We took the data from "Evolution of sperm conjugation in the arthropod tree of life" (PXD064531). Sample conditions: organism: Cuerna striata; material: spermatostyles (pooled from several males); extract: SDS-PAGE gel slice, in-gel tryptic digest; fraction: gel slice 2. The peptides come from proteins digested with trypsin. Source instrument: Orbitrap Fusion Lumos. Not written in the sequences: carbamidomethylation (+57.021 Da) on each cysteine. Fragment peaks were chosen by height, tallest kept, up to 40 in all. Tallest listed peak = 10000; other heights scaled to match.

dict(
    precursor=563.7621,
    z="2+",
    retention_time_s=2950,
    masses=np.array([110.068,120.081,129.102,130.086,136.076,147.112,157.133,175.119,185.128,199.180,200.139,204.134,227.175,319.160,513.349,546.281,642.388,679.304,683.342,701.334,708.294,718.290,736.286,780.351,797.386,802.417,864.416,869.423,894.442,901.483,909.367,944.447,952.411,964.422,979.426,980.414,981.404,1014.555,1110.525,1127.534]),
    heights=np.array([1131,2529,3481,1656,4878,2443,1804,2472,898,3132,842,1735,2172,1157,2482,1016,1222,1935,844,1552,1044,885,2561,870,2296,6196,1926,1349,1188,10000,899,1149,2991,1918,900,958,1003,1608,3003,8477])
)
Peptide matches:
#1 FDDRDSPFK | 90%
Precursor mass error: +0.5 ppm; Intensity explained: 23%; Backbone bonds with an ion: 3 of 8; Residues whose order the peaks leave open: F1-D2, D3-S6, P7-F8
What each peak is: 120.081 F immonium | 129.102 y1-H2O | 130.086 y1-NH3 | 147.112 y1 | 708.294 a6 | 718.290 b6-H2O | 736.286 b6 | 864.416 y7 | 952.411 a8 | 980.414 b8